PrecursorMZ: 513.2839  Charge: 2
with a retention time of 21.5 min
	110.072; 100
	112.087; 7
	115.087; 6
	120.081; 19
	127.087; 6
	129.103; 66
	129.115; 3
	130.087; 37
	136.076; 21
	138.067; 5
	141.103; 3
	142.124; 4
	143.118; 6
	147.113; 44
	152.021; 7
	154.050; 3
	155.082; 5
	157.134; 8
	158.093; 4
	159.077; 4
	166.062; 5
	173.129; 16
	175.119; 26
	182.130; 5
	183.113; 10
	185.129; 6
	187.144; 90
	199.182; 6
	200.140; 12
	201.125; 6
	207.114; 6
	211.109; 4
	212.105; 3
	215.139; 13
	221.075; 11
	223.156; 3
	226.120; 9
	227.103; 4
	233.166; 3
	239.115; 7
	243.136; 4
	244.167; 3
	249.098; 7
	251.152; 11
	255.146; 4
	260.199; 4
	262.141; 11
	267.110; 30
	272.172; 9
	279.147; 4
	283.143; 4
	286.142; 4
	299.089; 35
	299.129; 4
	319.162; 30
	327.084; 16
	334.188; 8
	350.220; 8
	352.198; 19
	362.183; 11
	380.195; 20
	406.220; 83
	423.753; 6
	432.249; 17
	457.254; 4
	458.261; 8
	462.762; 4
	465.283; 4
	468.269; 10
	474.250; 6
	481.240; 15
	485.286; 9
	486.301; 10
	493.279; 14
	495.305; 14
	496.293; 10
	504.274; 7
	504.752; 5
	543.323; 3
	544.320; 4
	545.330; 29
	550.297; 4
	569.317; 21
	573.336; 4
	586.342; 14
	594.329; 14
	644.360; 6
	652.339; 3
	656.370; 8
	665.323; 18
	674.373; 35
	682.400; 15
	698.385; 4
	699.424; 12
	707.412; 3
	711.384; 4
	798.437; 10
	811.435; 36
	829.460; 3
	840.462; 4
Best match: TLHELIGDK (high)
Mods: none; Bond coverage: 8 of 8; Precursor neutral mass: 1024.553 Da
Peak labels: 110.072 -> imm(H); 129.103 -> y1-H2O; 130.087 -> y1-NH3; 147.113 -> y1; 187.144 -> a2; 215.139 -> b2; 223.156 -> int LH-CO; 239.115 -> int HE-CO; 243.136 -> int EL; 249.098 -> int HE-H2O; 251.152 -> int LH; 262.141 -> y2; 267.110 -> int HE; 286.142 -> int IGD; 319.162 -> y3; 334.188 -> b3-H2O; 352.198 -> b3; 362.183 -> int LHE-H2O; 380.195 -> int LHE; 406.220 -> y7^2+; 432.249 -> y4; 462.762 -> y8^2+; 481.240 -> b4; 493.279 -> int LHEL; 504.274 -> p-H2O^2+; 545.330 -> y5; 594.329 -> b5; 656.370 -> y6-H2O; 674.373 -> y6; 707.412 -> b6; 811.435 -> y7

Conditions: Sample source (organism): Triticum aestivum. Sample details: material: protoplasts; genotype: transient expression of TaSGT1-GFP; treatment: bait TaSGT1-GFP; time: 16 h after transfection; extract: immunoprecipitation eluate. Protein cleavage by trypsin. Fragmentation type: HCD.